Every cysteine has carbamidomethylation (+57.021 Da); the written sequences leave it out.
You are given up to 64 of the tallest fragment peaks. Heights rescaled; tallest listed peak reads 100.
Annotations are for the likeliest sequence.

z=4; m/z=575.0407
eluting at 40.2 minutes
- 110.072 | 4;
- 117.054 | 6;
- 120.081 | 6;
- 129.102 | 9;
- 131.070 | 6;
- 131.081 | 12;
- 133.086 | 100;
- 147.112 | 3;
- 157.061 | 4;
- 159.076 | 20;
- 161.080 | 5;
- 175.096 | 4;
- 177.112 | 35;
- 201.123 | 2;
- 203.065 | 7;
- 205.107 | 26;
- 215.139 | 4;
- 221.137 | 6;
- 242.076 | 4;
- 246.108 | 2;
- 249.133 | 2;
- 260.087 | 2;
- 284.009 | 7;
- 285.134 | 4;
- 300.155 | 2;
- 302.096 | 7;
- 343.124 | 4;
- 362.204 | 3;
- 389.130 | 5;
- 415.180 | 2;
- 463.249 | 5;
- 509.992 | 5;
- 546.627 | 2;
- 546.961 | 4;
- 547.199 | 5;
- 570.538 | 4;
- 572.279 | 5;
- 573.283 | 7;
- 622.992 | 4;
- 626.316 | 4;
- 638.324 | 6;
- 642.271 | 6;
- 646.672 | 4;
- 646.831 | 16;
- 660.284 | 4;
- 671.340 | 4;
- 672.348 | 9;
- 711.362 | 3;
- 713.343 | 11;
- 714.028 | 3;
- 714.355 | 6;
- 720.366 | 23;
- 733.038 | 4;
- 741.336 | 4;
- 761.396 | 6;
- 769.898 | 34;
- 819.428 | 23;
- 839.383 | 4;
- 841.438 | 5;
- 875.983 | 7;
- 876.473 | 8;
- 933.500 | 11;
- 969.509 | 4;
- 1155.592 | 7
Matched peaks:
147.112,y1 +K
362.204,y3 +SQ
463.249,y4 +T
626.316,y5 +Y
713.343,y6 +S
841.438,y7 +K
1155.592,y10 +NSL
646.831,y11 2+ +H
720.366,y12 2+ +F
769.898,y13 2+ +V
819.428,y14 2+ +V
546.627,y14 3+
875.983,y15 2+ +L
933.500,y16 2+ +D
159.076,b2 +TG
246.108,b3 +S
547.199,b6 +DAD
660.284,b7 +L
129.102,y1-H2O
638.324,y11-NH3 2+
711.362,y12-H2O 2+
761.396,y13-NH3 2+
343.124,b4-H2O
642.271,b7-H2O
741.336,b8-H2O
131.081,a2
570.538,p-H2O 4+
201.123,internal SL
203.065,internal SD
242.076,internal GSD-H2O
260.087,internal GSD
285.134,internal FH
300.155,internal ADL
302.096,internal DAD
389.130,internal SDAD
415.180,internal DADL
110.072,imm. H
120.081,imm. F
546.961,y14 3+ isotope
Candidates:
1) TGSDADLVVFHNSLKSYTSQK [99%]
PTMs: none
Chemical formula: C100H157N27O35
Monoisotopic mass: 2296.1335 Da
Mass error: +0.1 ppm
Cleavages seen: 15 of 20
From protein: 2'-5'-oligoadenylate synthase 2 (OAS2, P29728)
Position in protein: 405-425

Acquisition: Sample source (organism): Homo sapiens. Digestion enzyme: trypsin. Peptide fragmentation: HCD.